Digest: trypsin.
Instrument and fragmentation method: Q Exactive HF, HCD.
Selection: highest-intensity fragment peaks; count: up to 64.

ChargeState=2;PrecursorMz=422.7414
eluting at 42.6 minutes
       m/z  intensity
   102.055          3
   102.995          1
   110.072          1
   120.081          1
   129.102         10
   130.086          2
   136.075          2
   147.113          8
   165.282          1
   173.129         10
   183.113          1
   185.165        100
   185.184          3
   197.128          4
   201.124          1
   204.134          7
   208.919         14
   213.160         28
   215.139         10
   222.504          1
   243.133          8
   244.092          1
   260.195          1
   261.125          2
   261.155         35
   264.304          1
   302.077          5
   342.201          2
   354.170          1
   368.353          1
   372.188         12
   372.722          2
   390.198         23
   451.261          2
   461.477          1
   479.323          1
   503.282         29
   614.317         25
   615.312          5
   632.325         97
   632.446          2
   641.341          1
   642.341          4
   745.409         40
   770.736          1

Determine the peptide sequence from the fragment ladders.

The neutral mass calculated from the precursor m/z 422.7414 and charge 2+ is 843.468 Da.

y series | from C-terminus | start H2O + H+ (19.018):
y1 147.113: +128.095 = K
y2 204.134: +57.021 = G
y3 261.155: +57.021 = G
y4 390.198: +129.043 = E
y5 503.282: +113.084 = L/I
y6 632.325: +129.043 = E
y7 745.409: +113.084 = L/I
Last y -> MH+ (whole peptide): 99.07 = V

From a start of one proton (1.007), the b ions read from the N-terminal end:
b2 213.160: +212.153 = possibly L/I + V
b3 342.201: +129.041 = E

Matched to VLEIEGGK, 843.470 Da calc. Note that the steps do not separate L from I.

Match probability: 99%
Peak identities: 147.113 (y_1), 204.134 (y_2), 261.155 (y_3), 390.198 (y_4), 503.282 (y_5), 632.325 (y_6), 745.409 (y_7), 213.160 (b_2), 342.201 (b_3), 129.102 (y_1-H2O), 130.086 (y_1-NH3), 372.188 (y_4-H2O), 614.317 (y_6-H2O), 185.165 (a_2), 215.139 (internal-LE-CO), 243.133 (internal-LE), 244.092 (internal-EGG), 102.055 (imm. E)